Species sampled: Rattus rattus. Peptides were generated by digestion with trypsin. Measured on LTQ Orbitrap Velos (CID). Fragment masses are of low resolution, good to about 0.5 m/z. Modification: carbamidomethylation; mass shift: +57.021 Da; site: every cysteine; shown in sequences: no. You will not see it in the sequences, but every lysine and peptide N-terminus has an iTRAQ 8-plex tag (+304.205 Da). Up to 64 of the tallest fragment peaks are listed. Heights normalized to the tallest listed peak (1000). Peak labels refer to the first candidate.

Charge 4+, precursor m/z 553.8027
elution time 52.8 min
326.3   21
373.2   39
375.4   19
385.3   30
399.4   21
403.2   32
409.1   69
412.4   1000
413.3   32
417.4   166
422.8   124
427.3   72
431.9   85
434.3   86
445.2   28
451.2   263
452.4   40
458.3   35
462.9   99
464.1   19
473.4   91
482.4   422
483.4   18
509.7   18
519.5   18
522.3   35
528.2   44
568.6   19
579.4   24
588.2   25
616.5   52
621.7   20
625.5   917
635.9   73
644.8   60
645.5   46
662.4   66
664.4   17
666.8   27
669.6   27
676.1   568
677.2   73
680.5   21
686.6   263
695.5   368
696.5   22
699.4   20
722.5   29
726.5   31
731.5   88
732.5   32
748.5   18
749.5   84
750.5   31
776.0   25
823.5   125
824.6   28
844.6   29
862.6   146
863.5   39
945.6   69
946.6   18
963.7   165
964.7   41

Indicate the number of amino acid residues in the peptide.
Residue count: 14.

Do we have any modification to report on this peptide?
Yes. To be listed: dioxidation on W13.

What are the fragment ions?
- y2, 669.6
- y3, 726.5
- y4, 823.5
- y4 2+, 412.4
- y5 2+, 462.9
- y8 2+, 625.5
- y9 2+, 676.1
- y11 2+, 776.0
- b1, 434.3
- b3, 662.4
- b4, 749.5
- b5, 862.6
- b5 2+, 431.9
- b6, 963.7
- b6 2+, 482.4
- b10 2+, 695.5
- b4-H2O, 731.5
- b5-H2O, 844.6
- b6-H2O, 945.6
- b10-H2O 2+, 686.6
- b4 iso1, 750.5
- y4 iso1, 824.6
- b5 iso1, 863.5
- b6-H2O iso1, 946.6
- b6 iso1, 964.7

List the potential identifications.
ELDSITPDITPGW[Dioxidation]K (confidence 90%)

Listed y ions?
y2, y3, y4, y5, y8, y9 and y11.

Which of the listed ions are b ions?
b1, b3, b4, b5, b6 and b10.